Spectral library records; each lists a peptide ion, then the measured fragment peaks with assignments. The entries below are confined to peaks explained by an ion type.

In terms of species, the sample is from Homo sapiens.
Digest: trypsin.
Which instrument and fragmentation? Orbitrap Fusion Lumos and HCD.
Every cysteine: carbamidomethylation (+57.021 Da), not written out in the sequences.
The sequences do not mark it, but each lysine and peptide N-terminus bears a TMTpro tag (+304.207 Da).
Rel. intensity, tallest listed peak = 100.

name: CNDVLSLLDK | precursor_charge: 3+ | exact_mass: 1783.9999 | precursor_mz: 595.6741
mz 173.128 intensity 13 internal-LS-CO
mz 201.123 intensity 11 internal-LS
mz 305.214 intensity 11 tag ion
mz 451.320 intensity 46 y1
mz 465.245 intensity 8 b1
mz 566.347 intensity 79 y2
mz 679.432 intensity 39 y3
mz 694.315 intensity 100 b3
mz 792.515 intensity 7 y4
mz 793.383 intensity 45 b4
mz 879.550 intensity 6 y5
mz 906.466 intensity 7 b5
mz 975.490 intensity 39 b6-H2O
mz 993.497 intensity 14 b6
Est. probability: 0.99

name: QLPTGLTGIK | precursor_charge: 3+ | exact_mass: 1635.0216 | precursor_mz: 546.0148
mz 143.118 intensity 8 internal-GL-CO
mz 159.076 intensity 3 internal-TG
mz 171.113 intensity 3 internal-GL
mz 238.118 intensity 9 internal-PTG-H2O
mz 254.150 intensity 5 internal-TGL-H2O
mz 256.129 intensity 5 internal-PTG
mz 272.160 intensity 5 internal-TGL
mz 305.214 intensity 8 tag ion
mz 405.279 intensity 3 a1
mz 433.273 intensity 46 b1
mz 451.320 intensity 100 y1
mz 518.363 intensity 10 a2
mz 564.404 intensity 22 y2
mz 621.426 intensity 43 y3
mz 722.474 intensity 22 y4
mz 744.458 intensity 12 b4
mz 783.470 intensity 4 b5-H2O
mz 801.479 intensity 46 b5
mz 886.568 intensity 4 a6
mz 914.564 intensity 6 b6
mz 1072.633 intensity 4 b8
mz 1073.637 intensity 5 b8 isotope
Est. probability: 0.99